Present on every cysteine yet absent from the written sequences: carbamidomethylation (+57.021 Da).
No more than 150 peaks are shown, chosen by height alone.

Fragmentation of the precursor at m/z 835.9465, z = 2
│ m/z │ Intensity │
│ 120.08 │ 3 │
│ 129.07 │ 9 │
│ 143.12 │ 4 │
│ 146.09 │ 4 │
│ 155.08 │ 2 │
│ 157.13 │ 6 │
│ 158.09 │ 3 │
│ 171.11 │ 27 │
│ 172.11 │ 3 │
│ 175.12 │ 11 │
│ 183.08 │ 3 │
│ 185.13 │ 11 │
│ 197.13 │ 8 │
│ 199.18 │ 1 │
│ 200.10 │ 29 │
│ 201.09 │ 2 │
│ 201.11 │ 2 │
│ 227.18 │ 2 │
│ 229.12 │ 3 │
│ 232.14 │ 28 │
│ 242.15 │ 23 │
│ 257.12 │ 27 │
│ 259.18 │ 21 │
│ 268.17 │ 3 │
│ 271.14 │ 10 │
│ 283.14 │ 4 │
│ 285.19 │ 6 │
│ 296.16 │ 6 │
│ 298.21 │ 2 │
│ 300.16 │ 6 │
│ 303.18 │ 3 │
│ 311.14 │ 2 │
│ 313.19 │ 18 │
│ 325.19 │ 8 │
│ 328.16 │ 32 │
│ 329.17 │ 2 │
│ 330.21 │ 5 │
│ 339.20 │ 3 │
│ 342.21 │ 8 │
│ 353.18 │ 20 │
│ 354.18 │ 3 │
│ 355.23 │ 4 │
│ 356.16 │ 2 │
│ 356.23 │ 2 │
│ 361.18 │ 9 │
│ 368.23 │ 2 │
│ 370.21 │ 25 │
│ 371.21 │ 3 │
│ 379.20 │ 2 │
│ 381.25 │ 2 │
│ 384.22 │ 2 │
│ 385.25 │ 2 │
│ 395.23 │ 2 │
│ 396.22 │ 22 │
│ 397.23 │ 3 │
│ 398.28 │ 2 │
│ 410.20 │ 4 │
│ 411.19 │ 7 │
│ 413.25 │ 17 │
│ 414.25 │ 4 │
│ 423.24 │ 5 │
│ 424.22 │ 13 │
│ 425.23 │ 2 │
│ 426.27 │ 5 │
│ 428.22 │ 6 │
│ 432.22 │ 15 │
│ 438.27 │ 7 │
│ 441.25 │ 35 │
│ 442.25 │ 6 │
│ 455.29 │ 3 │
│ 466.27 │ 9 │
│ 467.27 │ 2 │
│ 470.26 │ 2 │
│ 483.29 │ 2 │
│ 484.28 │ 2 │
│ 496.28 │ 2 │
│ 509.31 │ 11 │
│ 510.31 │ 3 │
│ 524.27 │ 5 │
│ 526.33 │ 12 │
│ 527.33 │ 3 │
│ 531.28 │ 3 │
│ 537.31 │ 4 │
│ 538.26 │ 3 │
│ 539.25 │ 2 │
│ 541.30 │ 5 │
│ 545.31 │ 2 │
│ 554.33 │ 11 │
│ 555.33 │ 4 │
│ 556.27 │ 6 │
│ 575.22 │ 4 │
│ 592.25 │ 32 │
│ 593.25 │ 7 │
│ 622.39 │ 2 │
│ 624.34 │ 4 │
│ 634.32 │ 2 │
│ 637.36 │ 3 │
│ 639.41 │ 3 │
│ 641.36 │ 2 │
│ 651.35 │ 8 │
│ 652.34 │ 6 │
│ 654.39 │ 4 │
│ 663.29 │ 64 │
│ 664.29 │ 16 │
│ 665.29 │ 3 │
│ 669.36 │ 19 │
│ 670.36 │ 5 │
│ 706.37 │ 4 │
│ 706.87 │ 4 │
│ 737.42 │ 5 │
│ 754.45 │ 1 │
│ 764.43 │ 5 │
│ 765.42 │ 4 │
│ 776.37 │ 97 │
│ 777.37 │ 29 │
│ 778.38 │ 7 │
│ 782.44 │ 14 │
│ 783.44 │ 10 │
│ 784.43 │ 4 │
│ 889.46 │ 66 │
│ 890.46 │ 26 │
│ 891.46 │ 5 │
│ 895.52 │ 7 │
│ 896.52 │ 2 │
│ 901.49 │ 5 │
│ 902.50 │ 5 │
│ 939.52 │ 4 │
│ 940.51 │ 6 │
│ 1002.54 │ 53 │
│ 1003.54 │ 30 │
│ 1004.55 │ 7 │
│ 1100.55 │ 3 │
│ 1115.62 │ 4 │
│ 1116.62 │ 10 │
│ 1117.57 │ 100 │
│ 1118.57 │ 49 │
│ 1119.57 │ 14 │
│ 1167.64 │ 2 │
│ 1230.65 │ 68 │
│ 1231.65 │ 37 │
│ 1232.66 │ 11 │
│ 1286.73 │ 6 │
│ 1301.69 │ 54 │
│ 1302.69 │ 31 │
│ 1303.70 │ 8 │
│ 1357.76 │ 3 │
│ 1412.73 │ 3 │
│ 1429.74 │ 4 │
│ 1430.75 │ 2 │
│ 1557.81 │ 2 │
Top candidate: LGAQALDLILACAEGR
Certainty: very strong
Modified residues: only the fixed ones | Formula: C71H123N21O23S | Theoretical neutral mass: 1669.8821 Da | Explained intensity: 79% | Cleavages seen: 15 of 15 | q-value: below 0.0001 | From protein: Phosphoribosylamine--glycine ligase (purD, A1B9A1) | Location: 299-314 | Protein's organism: Paracoccus denitrificans | Stretches of unproven order: none
Assigned peaks: 129.07 internal GA, 143.12 a2+, 157.13 internal AL-CO, 158.09 y1-NH3+, 171.11 b2+, 172.11 internal AQ-CO, 175.12 y1+, 183.08 internal AE-H2O, 185.13 internal AL, 199.18 internal LI-CO, 200.10 internal AQ, 201.09 internal AE, 201.11 internal AQ M+1, 227.18 internal LI, 229.12 internal LD, 232.14 y2+, 242.15 b3+, 257.12 internal GAQ, 271.14 internal AQA, 298.21 internal ILA, 313.19 internal QAL, 328.16 internal GAQA, 329.17 internal GAQA M+1, 353.18 b4-NH3+, 354.18 b4-NH3+ M+1, 361.18 y3+, 370.21 b4+, 371.21 b4+ M+1, 384.22 internal AQAL, 423.24 b5-H2O+, 424.22 b5-NH3+, 425.23 b5-NH3+ M+1, 428.22 internal QALD, 432.22 y4+, 441.25 b5+, 442.25 b5+ M+1, 455.29 internal LDLI, 537.31 b6-NH3+, 554.33 b6+, 575.22 y5-NH3+, 592.25 y5+, 593.25 y5+ M+1, 641.36 a7+, 651.35 y12++, 652.34 b7-NH3+, 663.29 y6+, 664.29 y6+ M+1, 669.36 b7+, 670.36 b7+ M+1, 706.37 y13-H2O++, 706.87 y13-H2O++ M+1, 764.43 b8-H2O+, 765.42 b8-NH3+, 776.37 y7+, 777.37 y7+ M+1, 778.38 y7+ M+2, 782.44 b8+, 889.46 y8+, 890.46 y8+ M+1, 891.46 y8+ M+2, 895.52 b9+, 896.52 b9+ M+1, 1002.54 y9+, 1003.54 y9+ M+1, 1004.55 y9+ M+2, 1100.55 y10-NH3+, 1117.57 y10+, 1118.57 y10+ M+1, 1119.57 y10+ M+2, 1230.65 y11+, 1231.65 y11+ M+1, 1232.66 y11+ M+2, 1301.69 y12+, 1302.69 y12+ M+1, 1303.70 y12+ M+2, 1412.73 y13-NH3+, 1429.74 y13+, 1430.75 y13+ M+1, 1557.81 y15+

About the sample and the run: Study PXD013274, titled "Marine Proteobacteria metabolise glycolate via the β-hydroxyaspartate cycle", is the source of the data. This sample is of Paracoccus denitrificans PD1222 origin. Sample details: strain: PD1222; material: cells; time: mid-exponential phase; extract: SDS lysate, tryptic peptides (SP3). Digestion enzyme: trypsin. MS/MS acquired on Q Exactive.